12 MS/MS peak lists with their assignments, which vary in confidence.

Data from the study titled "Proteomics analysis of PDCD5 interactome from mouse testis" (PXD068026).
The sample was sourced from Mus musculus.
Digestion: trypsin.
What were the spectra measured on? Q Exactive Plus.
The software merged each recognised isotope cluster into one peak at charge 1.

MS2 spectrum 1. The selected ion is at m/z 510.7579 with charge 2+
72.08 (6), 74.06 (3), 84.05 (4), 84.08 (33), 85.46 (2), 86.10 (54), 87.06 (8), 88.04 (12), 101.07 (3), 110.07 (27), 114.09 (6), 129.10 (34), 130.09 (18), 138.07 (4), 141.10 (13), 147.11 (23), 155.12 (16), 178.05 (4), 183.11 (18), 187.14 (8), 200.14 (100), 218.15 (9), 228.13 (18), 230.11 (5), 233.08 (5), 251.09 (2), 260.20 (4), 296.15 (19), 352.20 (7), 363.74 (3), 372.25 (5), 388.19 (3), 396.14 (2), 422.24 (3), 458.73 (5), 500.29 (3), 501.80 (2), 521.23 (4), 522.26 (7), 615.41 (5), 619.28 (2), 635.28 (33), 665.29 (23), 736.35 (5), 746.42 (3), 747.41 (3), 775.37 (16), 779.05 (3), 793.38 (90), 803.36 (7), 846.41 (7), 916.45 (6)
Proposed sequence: NIGVDNPAAK, carrying a sodium ion in place of a proton (+21.982 Da) at an undetermined site
Estimated confidence: fairly high
Matched peaks:
72.08  immonium V
84.08  immonium K-NH3
86.10  immonium L/I
87.06  a1
129.10  y1-H2O
130.09  y1-NH3
147.11  y1
200.14  a2
218.15  y2
228.13  b2
388.19  y8-H2O^2+
500.29  y5
521.23  b5
619.28  y6-H2O
635.28  b6
736.35  y7
775.37  y8-H2O
793.38  y8
803.36  b8

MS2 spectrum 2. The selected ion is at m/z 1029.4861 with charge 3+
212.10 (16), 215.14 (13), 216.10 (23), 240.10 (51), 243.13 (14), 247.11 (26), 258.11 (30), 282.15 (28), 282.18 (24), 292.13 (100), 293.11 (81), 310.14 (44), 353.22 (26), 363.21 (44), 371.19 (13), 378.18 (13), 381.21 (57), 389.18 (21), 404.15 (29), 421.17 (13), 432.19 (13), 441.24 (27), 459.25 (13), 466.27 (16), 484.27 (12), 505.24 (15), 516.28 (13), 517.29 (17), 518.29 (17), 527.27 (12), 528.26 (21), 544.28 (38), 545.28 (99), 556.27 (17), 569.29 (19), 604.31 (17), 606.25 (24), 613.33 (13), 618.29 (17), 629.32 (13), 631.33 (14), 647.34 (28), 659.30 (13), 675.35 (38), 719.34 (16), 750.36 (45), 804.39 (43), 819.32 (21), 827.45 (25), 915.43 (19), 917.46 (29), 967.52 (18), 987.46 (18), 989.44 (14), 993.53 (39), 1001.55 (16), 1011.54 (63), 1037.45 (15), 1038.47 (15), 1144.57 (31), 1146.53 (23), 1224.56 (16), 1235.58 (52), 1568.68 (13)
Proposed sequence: VVYGGGAAEISC(cam)ALAVSQEADKC(cam)PTLEQY
Estimated confidence: fairly high
Matched peaks:
292.13  y2-H2O
293.11  y2-NH3
310.14  y2
371.19  internal LEQ
421.17  y3-H2O
432.19  internal ISC(cam)A
441.24  internal PTLE
569.29  internal PTLEQ
604.31  b7
675.35  b8
750.36  y6
804.39  b9
917.46  b10
1146.53  b12-H2O
1224.56  y10
1235.58  b13
1568.68  y13

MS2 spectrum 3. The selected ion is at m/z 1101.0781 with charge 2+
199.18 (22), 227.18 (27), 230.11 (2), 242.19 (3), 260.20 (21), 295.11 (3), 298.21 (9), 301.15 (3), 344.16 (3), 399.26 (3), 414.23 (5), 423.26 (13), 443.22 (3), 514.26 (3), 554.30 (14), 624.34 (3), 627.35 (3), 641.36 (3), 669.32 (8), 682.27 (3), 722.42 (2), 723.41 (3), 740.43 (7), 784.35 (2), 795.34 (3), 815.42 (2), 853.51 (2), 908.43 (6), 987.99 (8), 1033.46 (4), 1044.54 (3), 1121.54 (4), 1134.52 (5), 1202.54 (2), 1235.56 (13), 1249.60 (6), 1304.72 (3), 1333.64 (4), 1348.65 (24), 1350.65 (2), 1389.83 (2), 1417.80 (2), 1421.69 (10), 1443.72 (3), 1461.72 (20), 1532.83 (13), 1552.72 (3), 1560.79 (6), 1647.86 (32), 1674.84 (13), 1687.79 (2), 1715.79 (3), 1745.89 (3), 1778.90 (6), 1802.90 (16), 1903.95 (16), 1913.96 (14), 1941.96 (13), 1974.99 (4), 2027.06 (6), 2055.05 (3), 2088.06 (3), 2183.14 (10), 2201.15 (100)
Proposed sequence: no confident match

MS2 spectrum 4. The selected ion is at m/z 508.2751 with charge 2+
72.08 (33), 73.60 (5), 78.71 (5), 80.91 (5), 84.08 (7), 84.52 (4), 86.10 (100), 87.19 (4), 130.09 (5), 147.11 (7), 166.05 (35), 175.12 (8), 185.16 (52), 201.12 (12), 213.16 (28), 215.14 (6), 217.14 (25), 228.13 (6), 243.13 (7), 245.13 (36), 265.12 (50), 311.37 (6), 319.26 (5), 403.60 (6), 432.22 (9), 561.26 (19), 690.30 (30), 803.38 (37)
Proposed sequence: LVIEEAE(cam)R
Estimated confidence: medium
Matched peaks:
72.08  immonium V
86.10  immonium L/I
175.12  y1
185.16  a2
213.16  b2
215.14  internal IE-CO
243.13  internal IE
432.22  y3
561.26  y4
690.30  y5
803.38  y6

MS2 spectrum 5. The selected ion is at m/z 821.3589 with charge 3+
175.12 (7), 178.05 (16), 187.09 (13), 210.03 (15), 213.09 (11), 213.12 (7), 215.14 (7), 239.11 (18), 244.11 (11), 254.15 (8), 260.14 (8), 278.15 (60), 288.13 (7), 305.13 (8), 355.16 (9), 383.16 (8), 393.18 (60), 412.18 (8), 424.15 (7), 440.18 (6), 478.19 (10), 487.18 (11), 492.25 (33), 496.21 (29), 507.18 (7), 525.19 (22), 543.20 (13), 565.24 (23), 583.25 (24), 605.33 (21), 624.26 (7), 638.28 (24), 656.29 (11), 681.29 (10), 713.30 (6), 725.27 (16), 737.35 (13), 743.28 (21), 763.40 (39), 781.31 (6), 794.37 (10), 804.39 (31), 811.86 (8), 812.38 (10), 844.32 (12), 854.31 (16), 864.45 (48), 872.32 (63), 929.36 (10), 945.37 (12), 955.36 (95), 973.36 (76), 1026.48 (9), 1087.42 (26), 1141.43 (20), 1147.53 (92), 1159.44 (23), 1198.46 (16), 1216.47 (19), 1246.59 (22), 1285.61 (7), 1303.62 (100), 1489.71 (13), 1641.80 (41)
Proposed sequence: HTQESC(cam)ETWGVN(-nh3)GETGTLVDMK
Estimated confidence: medium
Matched peaks:
215.14  internal TL
239.11  b2
244.11  internal WG
260.14  y2-H2O
278.15  y2
288.13  internal TW
383.16  internal VN(-nh3)GE
393.18  y3
487.18  b8^2+
492.25  y4
496.21  b4
565.24  b5-H2O
583.25  b5
605.33  y5
725.27  b6-H2O
743.28  b6
763.40  y7
844.32  a7
854.31  b7-H2O
864.45  y8
872.32  b7
945.37  a8
955.36  b8-H2O
973.36  b8
1141.43  b9-H2O
1147.53  y11
1159.44  b9
1198.46  b10-H2O
1216.47  b10
1246.59  y12
1285.61  y13-H2O
1303.62  y13
1489.71  y14

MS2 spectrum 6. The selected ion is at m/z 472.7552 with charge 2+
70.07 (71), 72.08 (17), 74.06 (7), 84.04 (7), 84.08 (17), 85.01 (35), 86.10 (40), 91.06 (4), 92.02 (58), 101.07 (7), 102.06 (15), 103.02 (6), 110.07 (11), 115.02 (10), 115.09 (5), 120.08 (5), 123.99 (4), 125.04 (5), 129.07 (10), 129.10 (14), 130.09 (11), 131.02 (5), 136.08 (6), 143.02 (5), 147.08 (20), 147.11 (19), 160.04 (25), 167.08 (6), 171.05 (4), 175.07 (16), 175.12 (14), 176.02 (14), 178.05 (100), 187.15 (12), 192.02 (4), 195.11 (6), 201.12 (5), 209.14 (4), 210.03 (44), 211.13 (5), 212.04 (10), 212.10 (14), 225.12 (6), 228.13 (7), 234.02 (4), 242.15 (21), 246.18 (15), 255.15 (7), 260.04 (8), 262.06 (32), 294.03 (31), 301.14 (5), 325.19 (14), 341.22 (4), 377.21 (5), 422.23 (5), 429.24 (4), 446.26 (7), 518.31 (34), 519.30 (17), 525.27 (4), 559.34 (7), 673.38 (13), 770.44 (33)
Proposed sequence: SSPNLAEVK
Estimated confidence: high
Matched peaks:
70.07  immonium P
72.08  immonium V
84.04  immonium E-H2O
84.08  immonium K-NH3
86.10  immonium L/I
102.06  immonium E
129.10  y1-H2O
130.09  y1-NH3
147.08  a2
147.11  y1
175.07  b2
246.18  y2
325.19  internal PNL
377.21  y7-NH3^2+
429.24  y8^2+
446.26  y4
525.27  internal PNLAE
559.34  y5
673.38  y6
770.44  y7

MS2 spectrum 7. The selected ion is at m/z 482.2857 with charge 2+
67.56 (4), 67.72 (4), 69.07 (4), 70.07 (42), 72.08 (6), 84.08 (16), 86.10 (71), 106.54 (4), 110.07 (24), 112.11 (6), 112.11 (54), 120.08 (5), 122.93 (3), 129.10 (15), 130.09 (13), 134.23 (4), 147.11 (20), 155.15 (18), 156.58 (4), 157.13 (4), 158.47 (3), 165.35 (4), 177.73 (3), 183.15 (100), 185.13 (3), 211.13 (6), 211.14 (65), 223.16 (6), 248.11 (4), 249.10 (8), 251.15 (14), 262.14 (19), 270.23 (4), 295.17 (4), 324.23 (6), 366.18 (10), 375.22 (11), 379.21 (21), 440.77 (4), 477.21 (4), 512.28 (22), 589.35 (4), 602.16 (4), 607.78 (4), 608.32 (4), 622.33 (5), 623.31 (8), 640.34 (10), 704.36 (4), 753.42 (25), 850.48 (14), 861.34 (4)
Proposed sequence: (+26)-IAIQHLDK
Estimated confidence: low
Matched peaks:
84.08  immonium K-NH3
86.10  immonium L/I
110.07  immonium H
112.11  a1
129.10  y1-H2O
130.09  y1-NH3
147.11  y1
157.13  internal AI-CO
183.15  a2
185.13  internal AI
211.14  b2
223.16  internal HL-CO
251.15  internal HL
262.14  y2
295.17  b5^2+
324.23  b3
366.18  internal HLD
375.22  y3
379.21  internal IQH
512.28  y4
589.35  b5
622.33  y5-H2O
623.31  y5-NH3
640.34  y5
753.42  y6

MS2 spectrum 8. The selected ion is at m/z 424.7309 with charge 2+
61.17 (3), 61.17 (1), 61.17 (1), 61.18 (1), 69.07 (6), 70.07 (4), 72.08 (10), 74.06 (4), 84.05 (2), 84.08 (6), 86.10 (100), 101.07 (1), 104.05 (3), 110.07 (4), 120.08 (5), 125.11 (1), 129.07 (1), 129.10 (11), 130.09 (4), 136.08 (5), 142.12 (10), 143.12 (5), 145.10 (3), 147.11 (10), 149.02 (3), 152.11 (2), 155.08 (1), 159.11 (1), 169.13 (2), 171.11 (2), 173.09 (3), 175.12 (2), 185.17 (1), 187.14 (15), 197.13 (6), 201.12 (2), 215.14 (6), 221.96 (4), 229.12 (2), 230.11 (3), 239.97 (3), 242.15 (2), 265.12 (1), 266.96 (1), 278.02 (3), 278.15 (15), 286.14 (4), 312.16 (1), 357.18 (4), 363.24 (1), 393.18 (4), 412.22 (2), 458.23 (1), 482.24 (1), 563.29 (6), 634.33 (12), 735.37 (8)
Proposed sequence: ITAGLDMK
Estimated confidence: high
Matched peaks:
74.06  immonium T
84.08  immonium K-NH3
86.10  immonium L/I
101.07  internal AG-CO
104.05  immonium M
129.07  internal AG
129.10  y1-H2O
130.09  y1-NH3
143.12  internal GL-CO
145.10  internal TA-CO
147.11  y1
155.08  internal TA-H2O
171.11  internal GL
173.09  internal TA
187.14  a2
197.13  b2-H2O
201.12  internal LD-CO
215.14  b2
229.12  internal LD
230.11  internal TAG
242.15  internal AGL
278.15  y2
286.14  internal GLD
357.18  internal AGLD
393.18  y3
563.29  y5
634.33  y6
735.37  y7

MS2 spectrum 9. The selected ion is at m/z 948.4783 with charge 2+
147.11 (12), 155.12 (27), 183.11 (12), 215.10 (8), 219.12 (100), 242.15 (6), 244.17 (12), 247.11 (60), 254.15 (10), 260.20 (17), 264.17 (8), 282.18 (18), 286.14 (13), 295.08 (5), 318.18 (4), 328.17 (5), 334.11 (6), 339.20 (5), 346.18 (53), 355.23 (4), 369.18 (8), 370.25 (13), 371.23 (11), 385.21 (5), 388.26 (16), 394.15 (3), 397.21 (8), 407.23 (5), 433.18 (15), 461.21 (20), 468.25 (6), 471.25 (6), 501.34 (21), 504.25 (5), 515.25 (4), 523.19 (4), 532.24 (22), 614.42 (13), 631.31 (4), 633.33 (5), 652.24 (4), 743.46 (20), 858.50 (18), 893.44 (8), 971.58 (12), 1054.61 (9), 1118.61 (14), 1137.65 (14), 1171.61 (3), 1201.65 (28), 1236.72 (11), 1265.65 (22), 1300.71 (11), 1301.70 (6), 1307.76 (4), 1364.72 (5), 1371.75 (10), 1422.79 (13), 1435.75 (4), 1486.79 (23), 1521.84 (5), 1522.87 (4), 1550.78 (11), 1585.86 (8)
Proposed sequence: M(ox)VVDAVMM(diox)LDELLQLK
Estimated confidence: low
Not ruled out: M(ox)VVDAVM(diox)MLDELLQLK - very low
The fragments leave the site open.
Matched peaks for the first candidate:
147.11  y1
183.11  b2-CH4SO
215.10  internal VD
219.12  a2
242.15  internal LQ
247.11  b2
260.20  y2
282.18  b3-CH4SO
286.14  internal VDA
295.08  internal MM(diox)
318.18  a3
328.17  b3-H2O
346.18  b3
355.23  internal LLQ
370.25  y3-H2O
371.23  y3-NH3
385.21  internal VVDA
388.26  y3
394.15  internal VMM(diox)
397.21  b4-CH4SO
461.21  b4
468.25  b5-CH4SO
471.25  internal LDEL
501.34  y4
523.19  internal MM(diox)LD
532.24  b5
614.42  y5
631.31  b6
633.33  y10^2+
743.46  y6
858.50  y7
971.58  y8
1265.65  y10
1364.72  y11
1435.75  y12
1550.78  y13

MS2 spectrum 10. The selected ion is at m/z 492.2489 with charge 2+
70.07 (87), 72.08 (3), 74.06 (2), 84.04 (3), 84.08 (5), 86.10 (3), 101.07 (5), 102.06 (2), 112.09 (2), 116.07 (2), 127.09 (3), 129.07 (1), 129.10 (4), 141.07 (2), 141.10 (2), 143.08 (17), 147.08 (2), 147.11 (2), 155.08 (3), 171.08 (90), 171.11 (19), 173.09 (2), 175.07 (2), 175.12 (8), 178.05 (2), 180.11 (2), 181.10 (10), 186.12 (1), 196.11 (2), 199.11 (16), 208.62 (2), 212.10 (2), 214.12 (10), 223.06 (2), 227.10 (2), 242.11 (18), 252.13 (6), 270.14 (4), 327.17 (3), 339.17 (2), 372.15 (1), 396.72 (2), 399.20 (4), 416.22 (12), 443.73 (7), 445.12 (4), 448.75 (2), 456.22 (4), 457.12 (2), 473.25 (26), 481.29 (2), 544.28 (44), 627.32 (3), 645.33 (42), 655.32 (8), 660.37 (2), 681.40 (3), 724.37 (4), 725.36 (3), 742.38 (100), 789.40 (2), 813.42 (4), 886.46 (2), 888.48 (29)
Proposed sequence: (+26)-SGAPTAGPGSR
Estimated confidence: medium
Matched peaks:
70.07  immonium P
74.06  immonium T
101.07  internal GA-CO
112.09  immonium R-NH3
127.09  internal GP-CO
129.07  internal GA
143.08  a2
155.08  internal GP
171.08  b2
171.11  internal PT-CO
173.09  internal TA
175.12  y1
181.10  internal PT-H2O
199.11  internal PT
212.10  internal GPG
214.12  a3
242.11  b3
252.13  internal APT-H2O
270.14  internal APT
327.17  internal GAPT
339.17  b4
399.20  y4-NH3
416.22  y4
456.22  y5-NH3
473.25  y5
544.28  y6
627.32  y7-H2O
645.33  y7
724.37  y8-H2O
725.36  y8-NH3
742.38  y8
813.42  y9

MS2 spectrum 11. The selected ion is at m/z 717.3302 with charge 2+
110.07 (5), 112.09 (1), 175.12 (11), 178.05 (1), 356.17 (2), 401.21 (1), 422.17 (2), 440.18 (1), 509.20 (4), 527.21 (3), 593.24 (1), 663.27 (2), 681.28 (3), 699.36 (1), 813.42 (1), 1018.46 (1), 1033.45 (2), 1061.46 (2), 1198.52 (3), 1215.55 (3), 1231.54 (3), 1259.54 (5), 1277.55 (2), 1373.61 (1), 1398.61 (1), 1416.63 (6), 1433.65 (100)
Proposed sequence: AFHNEAQVNPER, carrying a sodium ion in place of a proton (+21.982 Da) at an undetermined site
Estimated confidence: low
Matched peaks:
110.07  immonium H
112.09  immonium R-NH3
175.12  y1
356.17  b3
401.21  y3
813.42  y7
1033.45  b9
1061.46  y9-NH3
1198.52  y10-NH3
1215.55  y10
1231.54  a11
1259.54  b11
1433.65  precursor

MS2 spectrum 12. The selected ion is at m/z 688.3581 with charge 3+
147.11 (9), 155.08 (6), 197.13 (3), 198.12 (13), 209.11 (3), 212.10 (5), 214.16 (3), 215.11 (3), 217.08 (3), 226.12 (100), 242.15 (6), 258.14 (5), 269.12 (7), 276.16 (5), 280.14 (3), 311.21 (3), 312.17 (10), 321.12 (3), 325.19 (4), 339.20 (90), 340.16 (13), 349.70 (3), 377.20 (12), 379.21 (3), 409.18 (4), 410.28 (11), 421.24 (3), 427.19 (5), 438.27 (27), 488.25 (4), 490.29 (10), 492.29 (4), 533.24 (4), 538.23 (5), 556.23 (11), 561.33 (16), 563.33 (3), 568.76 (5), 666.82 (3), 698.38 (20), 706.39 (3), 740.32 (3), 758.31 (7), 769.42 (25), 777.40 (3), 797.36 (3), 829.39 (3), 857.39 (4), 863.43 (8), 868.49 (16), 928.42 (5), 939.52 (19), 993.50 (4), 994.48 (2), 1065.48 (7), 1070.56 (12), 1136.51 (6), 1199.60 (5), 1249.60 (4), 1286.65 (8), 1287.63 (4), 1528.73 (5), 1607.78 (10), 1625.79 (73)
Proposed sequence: PQLVPGGGASEMAVAHALTEK
Estimated confidence: high
Matched peaks:
147.11  y1
155.08  internal PG
197.13  internal VP
198.12  a2
209.11  internal AH
212.10  internal PGG
214.16  internal QL-CO
217.08  internal SE
226.12  b2
242.15  internal QL
258.14  y2-H2O
269.12  internal PGGG
276.16  y2
280.14  internal AHA
311.21  a3
339.20  b3
340.16  internal PGGGA
349.70  y6^2+
377.20  y3
379.21  internal AVAH
410.28  a4
421.24  b4-NH3
427.19  internal PGGGAS
438.27  b4
490.29  y4
561.33  y5
698.38  y6
706.39  b8
769.42  y7
868.49  y8
939.52  y9
993.50  b11
1070.56  y10
1199.60  y11
1286.65  y12
1528.73  y16
1607.78  y17-H2O
1625.79  y17